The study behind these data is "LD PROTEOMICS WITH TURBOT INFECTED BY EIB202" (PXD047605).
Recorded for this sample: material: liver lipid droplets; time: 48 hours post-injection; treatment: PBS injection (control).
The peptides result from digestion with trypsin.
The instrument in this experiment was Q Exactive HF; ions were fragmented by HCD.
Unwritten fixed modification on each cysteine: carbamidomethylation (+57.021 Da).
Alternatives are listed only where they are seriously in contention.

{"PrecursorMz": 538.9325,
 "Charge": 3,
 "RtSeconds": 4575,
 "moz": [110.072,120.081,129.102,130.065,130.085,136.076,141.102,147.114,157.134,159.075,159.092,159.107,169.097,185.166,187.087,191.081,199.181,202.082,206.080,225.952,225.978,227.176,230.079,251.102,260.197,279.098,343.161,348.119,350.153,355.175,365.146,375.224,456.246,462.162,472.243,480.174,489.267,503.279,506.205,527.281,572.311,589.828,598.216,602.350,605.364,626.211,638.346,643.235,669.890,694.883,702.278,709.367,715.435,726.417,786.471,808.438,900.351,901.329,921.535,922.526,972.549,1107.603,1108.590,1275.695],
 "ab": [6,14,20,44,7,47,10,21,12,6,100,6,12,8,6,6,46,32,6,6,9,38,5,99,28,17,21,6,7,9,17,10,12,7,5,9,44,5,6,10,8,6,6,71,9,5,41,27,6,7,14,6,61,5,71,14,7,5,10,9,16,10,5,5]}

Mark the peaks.
147.11 is y1, 260.20 is y2, 375.22 is y3, 489.27 is y4, 602.35 is y5, 715.44 is y6, 786.47 is y7, 972.55 is y8, 279.10 is b2, 480.17 is b4, 643.24 is b5, 900.35 is b7, 129.10 is y1-H2O, 130.09 is y1-NH3, 472.24 is y4-NH3, 348.12 is b3-H2O, 462.16 is b4-H2O, 626.21 is b5-NH3, 251.10 is a2, 202.08 is internal-SN, 230.08 is internal-ND, 343.16 is internal-IND, 365.15 is internal-YSN, 456.25 is internal-IIND, 136.08 is immonium Y, 159.09 is immonium W

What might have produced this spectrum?
- DYSNYWAIINDLK (prob. 0.99)
Looks chimeric with: LLIPAWIVHYYVK [z=3] - 227.18 is b2, 572.31 is y4, 709.37 is y5, 808.44 is y6, 1107.60 is y8, 1275.70 is y10